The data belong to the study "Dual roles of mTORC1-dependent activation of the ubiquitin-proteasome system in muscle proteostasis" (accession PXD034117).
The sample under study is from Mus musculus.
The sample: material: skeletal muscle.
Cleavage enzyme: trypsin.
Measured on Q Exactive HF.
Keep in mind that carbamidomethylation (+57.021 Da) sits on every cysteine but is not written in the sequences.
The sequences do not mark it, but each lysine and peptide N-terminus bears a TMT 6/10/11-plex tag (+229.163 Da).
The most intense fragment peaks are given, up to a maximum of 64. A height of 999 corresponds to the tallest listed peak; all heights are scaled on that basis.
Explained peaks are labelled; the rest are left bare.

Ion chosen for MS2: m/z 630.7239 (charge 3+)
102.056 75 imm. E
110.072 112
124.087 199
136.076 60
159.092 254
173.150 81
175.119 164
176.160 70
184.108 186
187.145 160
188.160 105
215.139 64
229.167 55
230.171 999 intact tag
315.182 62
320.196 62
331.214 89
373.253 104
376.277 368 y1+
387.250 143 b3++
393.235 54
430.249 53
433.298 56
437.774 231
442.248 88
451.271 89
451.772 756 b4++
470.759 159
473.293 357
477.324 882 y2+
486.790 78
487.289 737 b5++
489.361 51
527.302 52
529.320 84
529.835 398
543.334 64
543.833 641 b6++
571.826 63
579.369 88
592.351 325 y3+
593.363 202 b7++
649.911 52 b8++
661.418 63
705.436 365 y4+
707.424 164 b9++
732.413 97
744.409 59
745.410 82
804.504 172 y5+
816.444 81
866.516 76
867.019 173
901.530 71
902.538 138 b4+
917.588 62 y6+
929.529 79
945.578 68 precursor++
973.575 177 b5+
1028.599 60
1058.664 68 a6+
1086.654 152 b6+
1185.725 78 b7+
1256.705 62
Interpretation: GKEEALVLDTK (confidence 0.99)
Modified residues: only the fixed ones
Monoisotopic mass: 1889.1442 Da
Precursor mass error: +3.0 ppm
Explained intensity: 59%
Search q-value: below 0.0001
Protein match: Protein unc-45 homolog B (Unc45b, Q8CGY6)
Location: 262-272
Organism: Mus musculus
Order not shown by the fragments: G1-E3